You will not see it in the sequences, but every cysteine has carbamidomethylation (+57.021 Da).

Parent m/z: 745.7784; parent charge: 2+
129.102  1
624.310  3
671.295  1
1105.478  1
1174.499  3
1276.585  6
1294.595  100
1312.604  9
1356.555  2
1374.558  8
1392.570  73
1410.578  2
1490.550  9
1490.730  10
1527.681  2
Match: SMS[Phospho]RTGS[Phospho]FGSTGR
ID confidence: 45%
Competing matches: SMS[Phospho]RT[Phospho]GSFGSTGR, 15%; S[Phospho]MSRTGS[Phospho]FGSTGR, 10%; S[Phospho]MSRT[Phospho]GSFGSTGR, 5%
Localization is not certain.
Measured neutral mass: 1489.542 Da
Fragment assignments (best match): prec 1490.550; y(11)-H3PO4 1174.499; y(6) 624.310; y(10) 1105.478

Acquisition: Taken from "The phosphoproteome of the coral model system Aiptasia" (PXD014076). The specimen is from Exaiptasia diaphana. Experimental condition: material: whole anemones; extract: TiO2 phosphopeptide enrichment after high pH fractionation. The peptides result from digestion with trypsin. The software merged each recognised isotope cluster into one peak at charge 1.